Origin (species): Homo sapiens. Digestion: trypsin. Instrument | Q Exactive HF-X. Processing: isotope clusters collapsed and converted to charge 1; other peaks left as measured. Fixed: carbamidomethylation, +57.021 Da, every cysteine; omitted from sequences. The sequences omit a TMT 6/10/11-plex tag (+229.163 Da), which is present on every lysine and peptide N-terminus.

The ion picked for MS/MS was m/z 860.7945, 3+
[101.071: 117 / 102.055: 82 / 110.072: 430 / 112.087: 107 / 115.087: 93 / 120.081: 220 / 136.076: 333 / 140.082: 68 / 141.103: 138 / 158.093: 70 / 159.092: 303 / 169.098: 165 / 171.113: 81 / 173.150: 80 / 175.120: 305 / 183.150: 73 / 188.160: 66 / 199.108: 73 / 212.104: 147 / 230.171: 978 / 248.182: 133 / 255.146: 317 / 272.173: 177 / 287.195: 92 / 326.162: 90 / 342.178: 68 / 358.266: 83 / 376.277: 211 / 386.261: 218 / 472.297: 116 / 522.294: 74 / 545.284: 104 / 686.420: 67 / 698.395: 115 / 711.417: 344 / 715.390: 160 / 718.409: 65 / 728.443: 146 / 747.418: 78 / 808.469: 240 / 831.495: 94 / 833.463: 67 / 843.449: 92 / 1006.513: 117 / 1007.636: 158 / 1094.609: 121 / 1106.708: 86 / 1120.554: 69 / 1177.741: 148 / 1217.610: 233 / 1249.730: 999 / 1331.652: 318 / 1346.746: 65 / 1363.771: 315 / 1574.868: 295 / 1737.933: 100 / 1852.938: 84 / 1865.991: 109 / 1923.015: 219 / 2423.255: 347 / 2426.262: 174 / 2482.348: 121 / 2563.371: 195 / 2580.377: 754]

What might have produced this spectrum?
GVWRPPLVDNPNYQGIWSPR [99%]

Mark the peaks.
imm. Q = 101.071, imm. R-NH3 = 112.087, imm. Y = 136.076, y1-NH3 = 158.093, imm. W = 159.092, internal GI = 171.113, y1 = 175.120, internal NP = 212.104, whole tag = 230.171, y2-NH3 = 255.146, y2 = 272.173, b1 = 287.195, y3-NH3 = 342.178, a2 = 358.266, b2 = 386.261, internal PPLVD = 522.294, y4 = 545.284, b4-NH3 = 711.417, y6 = 715.390, b4 = 728.443, b5-NH3 = 808.469, y7 = 843.449, y8 = 1006.513, y9 = 1120.554, y10 = 1217.610, b9 = 1249.730, y11 = 1331.652, b10-NH3 = 1346.746, b10 = 1363.771, b12 = 1574.868, b13 = 1737.933, y16 = 1852.938, b14 = 1865.991, b15 = 1923.015, parent = 2580.377